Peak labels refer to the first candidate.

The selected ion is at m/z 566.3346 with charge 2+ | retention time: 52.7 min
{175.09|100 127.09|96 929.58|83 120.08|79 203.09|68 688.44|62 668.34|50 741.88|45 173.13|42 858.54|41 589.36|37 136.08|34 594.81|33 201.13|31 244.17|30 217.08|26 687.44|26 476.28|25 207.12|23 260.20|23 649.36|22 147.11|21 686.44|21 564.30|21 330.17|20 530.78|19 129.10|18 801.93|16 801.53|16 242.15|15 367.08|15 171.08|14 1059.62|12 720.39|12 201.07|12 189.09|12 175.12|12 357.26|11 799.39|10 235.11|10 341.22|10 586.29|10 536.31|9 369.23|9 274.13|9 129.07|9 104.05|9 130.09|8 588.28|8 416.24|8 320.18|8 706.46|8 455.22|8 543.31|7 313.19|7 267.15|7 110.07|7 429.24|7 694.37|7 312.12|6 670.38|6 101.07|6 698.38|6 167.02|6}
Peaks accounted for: 147.11 -> y1 +K; 260.20 -> y2 +I; 476.28 -> y4 +SE; 589.36 -> y5 +I; 688.44 -> y6 +V; 858.54 -> y8 +GL; 929.58 -> y9 +A; 203.09 -> b2 +AM; 274.13 -> b3 +A; 129.10 -> y1-H2O; 130.09 -> y1-NH3; 175.09 -> a2; 242.15 -> int. AGL; 330.17 -> int. ISE; 341.22 -> int. AGLV; 429.24 -> int. VISE; 104.05 -> M immonium
Proposed peptide: AMAGLVISEIK
Confidence: 0.99
Runners-up: none in contention
Mods: none
Calculated monoisotopic mass: 1130.6369 Da
Precursor error: +15.6 ppm
Backbone bonds with an ion: 7 of 10
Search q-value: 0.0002

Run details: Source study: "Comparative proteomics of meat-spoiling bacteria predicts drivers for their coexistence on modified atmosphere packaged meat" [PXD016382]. Recorded for this sample: material: bacterial cells; medium: meat simulation medium; time: exponential growth phase. Digestion protease: trypsin. The peptide ions were fragmented by HCD; the mass spectrometer was Q Exactive HF-X.